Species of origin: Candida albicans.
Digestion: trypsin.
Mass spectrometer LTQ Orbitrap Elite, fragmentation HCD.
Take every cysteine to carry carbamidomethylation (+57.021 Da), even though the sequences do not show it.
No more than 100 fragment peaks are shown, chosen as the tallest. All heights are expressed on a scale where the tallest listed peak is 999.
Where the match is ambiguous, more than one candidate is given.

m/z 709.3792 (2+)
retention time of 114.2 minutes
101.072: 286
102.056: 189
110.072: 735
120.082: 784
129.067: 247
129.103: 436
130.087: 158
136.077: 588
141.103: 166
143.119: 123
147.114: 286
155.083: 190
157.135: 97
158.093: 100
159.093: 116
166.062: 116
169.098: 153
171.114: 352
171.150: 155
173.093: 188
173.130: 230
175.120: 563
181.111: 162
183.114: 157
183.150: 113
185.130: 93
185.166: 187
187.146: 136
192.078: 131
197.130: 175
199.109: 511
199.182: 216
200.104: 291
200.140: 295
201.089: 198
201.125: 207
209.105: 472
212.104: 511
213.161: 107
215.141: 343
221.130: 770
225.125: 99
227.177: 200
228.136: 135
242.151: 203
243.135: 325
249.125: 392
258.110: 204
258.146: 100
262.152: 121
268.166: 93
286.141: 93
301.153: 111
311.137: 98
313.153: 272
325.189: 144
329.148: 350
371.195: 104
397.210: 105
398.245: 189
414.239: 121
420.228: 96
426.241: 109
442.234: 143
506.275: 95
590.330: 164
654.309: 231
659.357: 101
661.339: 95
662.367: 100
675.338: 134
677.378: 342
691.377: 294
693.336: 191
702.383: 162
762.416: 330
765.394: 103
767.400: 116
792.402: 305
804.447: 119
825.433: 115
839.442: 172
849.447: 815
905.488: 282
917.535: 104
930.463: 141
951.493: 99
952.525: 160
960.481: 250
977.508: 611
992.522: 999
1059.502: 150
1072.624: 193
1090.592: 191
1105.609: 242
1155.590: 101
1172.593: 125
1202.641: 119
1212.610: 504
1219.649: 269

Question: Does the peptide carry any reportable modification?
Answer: None to report.

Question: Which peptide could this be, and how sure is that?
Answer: TPNISIDQFLNR
Est. probability: 99%

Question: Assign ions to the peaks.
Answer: {"immonium Q": 101.072, "immonium F": 120.082, "y1-NH3": 158.093, "a2": 171.114, "y1": 175.120, "b2": 199.109, "b3": 313.153, "internal-PNI": 325.189, "a4": 398.245, "b4": 426.241, "y5": 677.378, "y6": 792.402, "y7": 905.488, "y8": 992.522, "y9": 1105.609, "y10": 1219.649}
Likely also present: AGAELQSATSAAVSR, 2+, precursor 709.87. Ions: b2 129.067, b3 200.104, y2 262.152, b4 329.148, b5 442.234, y6 590.330, y7 691.377, y8 762.416, y9 849.447, y10 977.508, y11 1090.592